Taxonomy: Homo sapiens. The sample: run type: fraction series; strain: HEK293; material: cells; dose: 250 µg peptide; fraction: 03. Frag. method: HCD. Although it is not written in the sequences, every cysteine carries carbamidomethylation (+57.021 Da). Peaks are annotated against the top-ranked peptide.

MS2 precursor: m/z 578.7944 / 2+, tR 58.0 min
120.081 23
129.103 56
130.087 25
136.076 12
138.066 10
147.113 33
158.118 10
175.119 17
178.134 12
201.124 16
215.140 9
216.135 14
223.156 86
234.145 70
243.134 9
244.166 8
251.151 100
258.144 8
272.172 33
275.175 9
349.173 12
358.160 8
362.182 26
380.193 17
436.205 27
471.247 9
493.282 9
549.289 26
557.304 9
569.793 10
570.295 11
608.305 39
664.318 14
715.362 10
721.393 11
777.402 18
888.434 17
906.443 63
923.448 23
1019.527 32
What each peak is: 147.113: y1 +K, 234.145: y2 +S, 349.173: y3 +D, 436.205: y4 +S, 549.289: y5 +I, 664.318: y6 +D, 777.402: y7 +L, 906.443: y8 +E, 1019.527: y9 +L, 251.151: b2 +HL, 380.193: b3 +E, 493.282: b4 +L, 608.305: b5 +D, 721.393: b6 +I, 923.448: b8 +SD, 129.103: y1-H2O, 130.087: y1-NH3, 216.135: y2-H2O, 888.434: y8-H2O, 362.182: b3-H2O, 223.156: a2, 569.793: prec-H2O²⁺, 201.124: internal-IS, 215.140: internal-LE-CO, 243.134: internal-LE, 358.160: internal-ELD, 471.247: internal-LELD, 570.295: prec-H2O²⁺ 13C
Putative peptide: HLELDISDSK (prob. 0.99)
Chemical formula: C49H81N13O19; Bonds covered: 9 of 9; Protein match: NADPH--cytochrome P450 reductase (POR, P16435); Location: 302-311; Species: Homo sapiens; Measured neutral mass: 1155.574 Da; Residues the ladder does not order: none